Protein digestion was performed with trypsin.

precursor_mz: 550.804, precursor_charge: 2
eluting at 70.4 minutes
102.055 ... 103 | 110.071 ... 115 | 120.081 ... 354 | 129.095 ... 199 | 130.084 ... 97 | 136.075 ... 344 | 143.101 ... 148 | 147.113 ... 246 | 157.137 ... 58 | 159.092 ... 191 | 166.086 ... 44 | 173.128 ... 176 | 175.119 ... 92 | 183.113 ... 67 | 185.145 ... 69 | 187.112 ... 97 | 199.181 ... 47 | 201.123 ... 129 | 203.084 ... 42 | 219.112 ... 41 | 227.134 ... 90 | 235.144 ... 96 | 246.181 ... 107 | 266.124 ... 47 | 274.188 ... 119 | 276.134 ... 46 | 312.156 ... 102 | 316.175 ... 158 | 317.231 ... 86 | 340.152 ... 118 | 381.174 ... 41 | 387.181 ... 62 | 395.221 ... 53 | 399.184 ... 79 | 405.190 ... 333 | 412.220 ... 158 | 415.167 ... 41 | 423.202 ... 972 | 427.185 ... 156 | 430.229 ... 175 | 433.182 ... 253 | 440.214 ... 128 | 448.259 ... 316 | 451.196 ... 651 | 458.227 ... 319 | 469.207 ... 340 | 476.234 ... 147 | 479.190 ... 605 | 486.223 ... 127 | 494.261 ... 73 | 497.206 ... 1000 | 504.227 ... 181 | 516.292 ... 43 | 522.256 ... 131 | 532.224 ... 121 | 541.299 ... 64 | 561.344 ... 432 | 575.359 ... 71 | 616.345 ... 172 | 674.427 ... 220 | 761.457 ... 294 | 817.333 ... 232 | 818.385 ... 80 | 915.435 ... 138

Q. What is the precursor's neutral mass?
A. Neutral mass: 1099.593 Da; formula: (m/z − 1.00728) × 2.

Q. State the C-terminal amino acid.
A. K, lysine.

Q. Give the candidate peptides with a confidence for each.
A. [Gln->pyro-Glu]-QDLSLIMAVK
Probability correct: 0.99
Alternative assignments: none

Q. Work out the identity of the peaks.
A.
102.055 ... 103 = unknown | 110.071 ... 115 = unknown | 120.081 ... 354 = unknown | 129.095 ... 199 = unknown | 130.084 ... 97 = y(1)-NH3 | 136.075 ... 344 = unknown | 143.101 ... 148 = unknown | 147.113 ... 246 = y(1) | 157.137 ... 58 = unknown | 159.092 ... 191 = unknown | 166.086 ... 44 = unknown | 173.128 ... 176 = unknown | 175.119 ... 92 = unknown | 183.113 ... 67 = unknown | 185.145 ... 69 = unknown | 187.112 ... 97 = unknown | 199.181 ... 47 = unknown | 201.123 ... 129 = unknown | 203.084 ... 42 = unknown | 219.112 ... 41 = unknown | 227.134 ... 90 = unknown | 235.144 ... 96 = unknown | 246.181 ... 107 = y(2) | 266.124 ... 47 = unknown | 274.188 ... 119 = unknown | 276.134 ... 46 = unknown | 312.156 ... 102 = a(3) | 316.175 ... 158 = unknown | 317.231 ... 86 = unknown | 340.152 ... 118 = b(3) | 381.174 ... 41 = unknown | 387.181 ... 62 = unknown | 395.221 ... 53 = unknown | 399.184 ... 79 = a(4) | 405.190 ... 333 = unknown | 412.220 ... 158 = unknown | 415.167 ... 41 = unknown | 423.202 ... 972 = unknown | 427.185 ... 156 = b(4) | 430.229 ... 175 = unknown | 433.182 ... 253 = unknown | 440.214 ... 128 = unknown | 448.259 ... 316 = y(4) | 451.196 ... 651 = unknown | 458.227 ... 319 = unknown | 469.207 ... 340 = unknown | 476.234 ... 147 = unknown | 479.190 ... 605 = unknown | 486.223 ... 127 = unknown | 494.261 ... 73 = unknown | 497.206 ... 1000 = unknown | 504.227 ... 181 = unknown | 516.292 ... 43 = unknown | 522.256 ... 131 = b(5)-H2O | 532.224 ... 121 = unknown | 541.299 ... 64 = unknown | 561.344 ... 432 = y(5) | 575.359 ... 71 = unknown | 616.345 ... 172 = unknown | 674.427 ... 220 = y(6) | 761.457 ... 294 = y(7) | 817.333 ... 232 = unknown | 818.385 ... 80 = unknown | 915.435 ... 138 = unknown